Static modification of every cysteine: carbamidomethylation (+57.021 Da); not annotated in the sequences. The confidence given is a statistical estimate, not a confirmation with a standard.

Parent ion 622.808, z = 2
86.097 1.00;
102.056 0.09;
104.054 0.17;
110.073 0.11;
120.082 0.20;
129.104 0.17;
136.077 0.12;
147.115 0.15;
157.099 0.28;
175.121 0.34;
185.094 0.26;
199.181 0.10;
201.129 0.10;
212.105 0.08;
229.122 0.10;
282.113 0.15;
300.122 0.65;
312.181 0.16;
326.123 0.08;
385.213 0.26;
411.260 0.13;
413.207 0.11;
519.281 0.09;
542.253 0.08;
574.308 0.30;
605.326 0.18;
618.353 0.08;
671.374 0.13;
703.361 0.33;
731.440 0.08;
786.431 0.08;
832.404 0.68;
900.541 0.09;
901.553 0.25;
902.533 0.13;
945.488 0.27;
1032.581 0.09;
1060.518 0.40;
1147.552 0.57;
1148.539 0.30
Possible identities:
1. PSDIEEYVHR 0.99
Modifications: none; Chemical formula: C54H81N15O19; Calculated mass: 1243.5833 Da; Share of listed intensity explained: 67%; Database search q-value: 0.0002; Neutral mass: 1243.601 Da; Cleavage: one end was not made by the enzyme
Assigned peaks:
| m/z | ion |
|---|---|
| 86.097 | immonium L/I |
| 832.404 | y6 |
| 300.122 | b3 |
| 1147.552 | y9 |
| 1060.518 | y8 |
| 175.121 | y1 |
| 703.361 | y5 |
| 157.099 | a2 |
| 945.488 | y7 |
| 385.213 | a4 |
| 185.094 | b2 |
| 312.181 | y2 |
| 282.113 | b3-H2O |
| 136.077 | immonium Y |
| 110.073 | immonium H |
| 413.207 | b4 |
| 229.122 | int DI |
| 102.056 | immonium E |
| 542.253 | b5 |

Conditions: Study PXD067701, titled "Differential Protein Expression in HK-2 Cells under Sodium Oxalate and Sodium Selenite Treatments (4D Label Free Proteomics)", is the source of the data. The sample was obtained from Homo sapiens. Experimental condition: strain: HK-2; material: cells. The proteins underwent trypsin digestion. Instrument used: Q Exactive. Fragmentation used: HCD.